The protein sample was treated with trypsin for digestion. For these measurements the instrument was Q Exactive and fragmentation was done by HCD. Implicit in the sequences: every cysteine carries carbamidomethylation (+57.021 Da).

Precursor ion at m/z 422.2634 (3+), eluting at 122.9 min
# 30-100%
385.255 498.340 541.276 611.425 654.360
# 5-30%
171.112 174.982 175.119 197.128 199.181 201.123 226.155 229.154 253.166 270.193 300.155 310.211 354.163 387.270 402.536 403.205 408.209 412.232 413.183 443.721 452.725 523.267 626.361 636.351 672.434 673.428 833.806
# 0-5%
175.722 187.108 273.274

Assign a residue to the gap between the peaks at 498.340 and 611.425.
It works out to 113.085, which fits leucine or isoleucine (L/I) (residue mass 113.084).

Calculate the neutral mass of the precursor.
The expression (m/z − 1.00728) × 3 evaluates to 1263.768 Da.

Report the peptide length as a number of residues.
Peptide length = 10 residues.

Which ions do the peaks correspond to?
b2: 226.155
y2: 229.154
int. IR: 270.193
y3: 385.255
b3: 412.232
int. PWE: 413.183
y4: 498.340
b4-H2O: 523.267
b4: 541.276
y5: 611.425
a5: 626.361
b5-H2O: 636.351
b5: 654.360

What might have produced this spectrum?
KPWEIIIRPI
Probability: 99%
Close rivals: none close